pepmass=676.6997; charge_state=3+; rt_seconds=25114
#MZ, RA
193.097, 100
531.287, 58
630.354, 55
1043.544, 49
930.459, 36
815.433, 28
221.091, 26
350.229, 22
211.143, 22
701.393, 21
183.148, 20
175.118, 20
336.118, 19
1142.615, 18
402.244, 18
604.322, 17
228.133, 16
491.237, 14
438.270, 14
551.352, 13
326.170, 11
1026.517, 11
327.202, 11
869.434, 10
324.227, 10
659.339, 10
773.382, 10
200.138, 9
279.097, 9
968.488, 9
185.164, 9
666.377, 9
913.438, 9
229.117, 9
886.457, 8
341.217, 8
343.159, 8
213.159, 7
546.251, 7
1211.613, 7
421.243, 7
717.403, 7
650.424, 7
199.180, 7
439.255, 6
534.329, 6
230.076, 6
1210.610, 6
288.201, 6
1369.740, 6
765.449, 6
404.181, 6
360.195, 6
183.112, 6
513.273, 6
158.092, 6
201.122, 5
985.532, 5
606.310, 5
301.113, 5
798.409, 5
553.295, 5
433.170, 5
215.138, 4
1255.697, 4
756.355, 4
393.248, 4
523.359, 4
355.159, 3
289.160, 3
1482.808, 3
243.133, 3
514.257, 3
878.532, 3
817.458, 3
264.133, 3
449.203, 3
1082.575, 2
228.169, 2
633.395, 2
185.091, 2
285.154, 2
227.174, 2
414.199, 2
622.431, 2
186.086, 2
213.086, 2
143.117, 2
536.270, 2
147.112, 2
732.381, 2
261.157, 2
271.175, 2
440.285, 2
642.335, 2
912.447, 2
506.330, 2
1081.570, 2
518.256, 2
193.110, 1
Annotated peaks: 193.097 (a2) | 531.287 (y4) | 630.354 (y5) | 1043.544 (y9) | 930.459 (y8) | 815.433 (y7) | 221.091 (b2) | 211.143 (PL internal) | 701.393 (y6) | 183.148 (PL-28 internal) | 175.118 (y1) | 336.118 (b3) | 1142.615 (y10) | 402.244 (y3) | 228.133 (LN internal) | 438.270 (PLLN internal) | 551.352 (PLLNL internal) | 326.170 (DPL internal) | 1026.517 (y9-17) | 327.202 (NLV internal) | 869.434 (b8-17) | 324.227 (PLL internal) | 659.339 (b6) | 773.382 (b7) | 200.138 (LN-28 internal) | 279.097 (YD internal) | 185.164 (LV-28 internal) | 913.438 (y8-17) | 229.117 (LD internal) | 886.457 (b8) | 341.217 (LLN internal) | 343.159 (LDN internal) | 213.159 (LV internal) | 546.251 (b5) | 650.424 (PLLNLV internal) | 199.180 (LL-28 internal) | 439.255 (DPLL internal) | 230.076 (DN internal) | 288.201 (y2) | 1369.740 (y12) | 513.273 (y4-18) | 158.092 (y1-17) | 201.122 (LD-28 internal) | 985.532 (b9) | 301.113 (DNA internal) | 798.409 (y7-17) | 433.170 (b4) | 1255.697 (y11) | 756.355 (b7-17) | 1482.808 (y13) | 514.257 (y4-17) | 185.091 (DP-28 internal) | 285.154 (NAV internal) | 227.174 (LL internal) | 414.199 (LDNA internal) | 186.086 (NA internal) | 213.086 (DP internal) | 271.175 (y2-17) | 440.285 (LNLV internal) | 912.447 (y8-18) | 518.256 (a5) | 193.110 (y3-17^2)
Proposed peptide: GYDPLLNLVLDNAVENLR
How sure: confident, 99%
Elemental formula: C90H146N24O29 | Theoretical neutral mass: 2027.0688 Da | Protein match: Sm domain-containing protein (TRIADDRAFT_55150, B3RU44) | Neutral mass: 2027.077 Da | Stretches of unproven order: G1-Y2

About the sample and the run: Derived from Trichoplax sp. H2. Conditions of this sample: material: whole animals. Cleaved with trypsin. Data were collected with HCD fragmentation on Q Exactive.